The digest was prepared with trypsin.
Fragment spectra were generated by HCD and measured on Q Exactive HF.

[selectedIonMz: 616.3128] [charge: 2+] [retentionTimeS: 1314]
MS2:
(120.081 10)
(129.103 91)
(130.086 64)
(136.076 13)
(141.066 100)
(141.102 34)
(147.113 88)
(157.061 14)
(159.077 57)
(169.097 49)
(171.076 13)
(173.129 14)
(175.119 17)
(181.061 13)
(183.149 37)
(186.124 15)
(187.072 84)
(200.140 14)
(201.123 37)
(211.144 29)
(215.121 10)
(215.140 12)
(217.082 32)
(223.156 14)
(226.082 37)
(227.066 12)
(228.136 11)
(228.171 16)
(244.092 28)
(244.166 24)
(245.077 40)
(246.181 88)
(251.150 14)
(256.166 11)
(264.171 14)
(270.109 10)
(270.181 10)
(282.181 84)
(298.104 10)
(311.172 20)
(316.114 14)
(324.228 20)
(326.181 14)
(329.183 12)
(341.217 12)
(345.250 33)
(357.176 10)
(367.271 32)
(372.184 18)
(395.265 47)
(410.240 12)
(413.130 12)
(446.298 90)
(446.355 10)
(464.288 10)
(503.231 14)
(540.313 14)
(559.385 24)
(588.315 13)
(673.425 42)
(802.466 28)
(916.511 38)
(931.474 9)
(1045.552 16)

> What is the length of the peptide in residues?
A total of 11 residues.

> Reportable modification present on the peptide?
No modification to report.

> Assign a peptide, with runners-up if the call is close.
ADENENITVVK
Match probability: 99%

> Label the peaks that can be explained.
129.103 is y1-H2O; 446.298 is y4; 147.113 is y1; 246.181 is y2; 187.072 is b2; 130.086 is y1-NH3; 159.077 is a2; 673.425 is y6; 916.511 is y8; 345.250 is y3; 802.466 is y7; 559.385 is y5; 311.172 is internal NIT-H2O; 228.171 is y2-H2O; 1045.552 is y9; 316.114 is b3; 329.183 is internal NIT; 413.130 is b4-NH3; 357.176 is internal ENI; 298.104 is b3-H2O

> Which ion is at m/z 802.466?
The peak at m/z 802.466 belongs to y7, i.e. the last 7 residues (ENITVVK), charge 1+.